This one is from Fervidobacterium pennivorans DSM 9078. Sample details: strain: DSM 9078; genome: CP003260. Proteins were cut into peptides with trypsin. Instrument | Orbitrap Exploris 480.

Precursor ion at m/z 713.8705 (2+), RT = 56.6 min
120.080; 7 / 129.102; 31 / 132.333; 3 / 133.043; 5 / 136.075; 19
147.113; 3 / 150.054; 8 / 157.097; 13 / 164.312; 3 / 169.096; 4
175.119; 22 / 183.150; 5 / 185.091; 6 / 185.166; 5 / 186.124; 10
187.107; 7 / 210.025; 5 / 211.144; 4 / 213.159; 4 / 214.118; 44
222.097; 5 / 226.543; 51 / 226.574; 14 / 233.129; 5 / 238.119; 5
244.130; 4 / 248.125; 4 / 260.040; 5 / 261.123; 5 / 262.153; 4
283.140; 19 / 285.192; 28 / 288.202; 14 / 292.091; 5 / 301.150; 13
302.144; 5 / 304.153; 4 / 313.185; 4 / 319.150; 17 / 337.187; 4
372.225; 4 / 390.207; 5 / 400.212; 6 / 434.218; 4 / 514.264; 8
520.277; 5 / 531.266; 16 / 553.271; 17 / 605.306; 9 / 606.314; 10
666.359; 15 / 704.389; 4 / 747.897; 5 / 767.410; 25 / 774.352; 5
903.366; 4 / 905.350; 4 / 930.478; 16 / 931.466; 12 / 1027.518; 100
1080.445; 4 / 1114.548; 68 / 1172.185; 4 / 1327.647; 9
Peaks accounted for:
  175.119 y1
  262.153 y2
  390.207 y3
  553.271 y4
  666.359 y5
  767.410 y6
  930.478 y7
  1027.518 y8
  514.264 y8(2+)
  1114.548 y9
  1327.647 y12
  157.097 b2
  214.118 b3
  313.185 b4
  400.212 b5
  129.102 a2
  186.124 a3
  285.192 a4
  372.225 a5
  169.096 int(VS-18)
  185.091 int(SP)
  187.107 int(VS)
  233.129 int(PY-28)
  244.130 int(GVS)
  261.123 int(PY)
  301.150 int(GGVS)
  136.075 Imm-Y
Peptide call: VGGVSPYTIYQSR (very strong)
Modified residues: none
Elemental formula: C64H99N17O20
Calculated mass: 1425.7252 Da
Explained intensity: 63%
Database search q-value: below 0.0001
Protein: Peptidase family protein (Ferpe_1936, H9UEP2)
Protein positions: 84-96
Species: Fervidobacterium pennivorans
Measured neutral mass: 1425.726 Da
Order taken from the database: none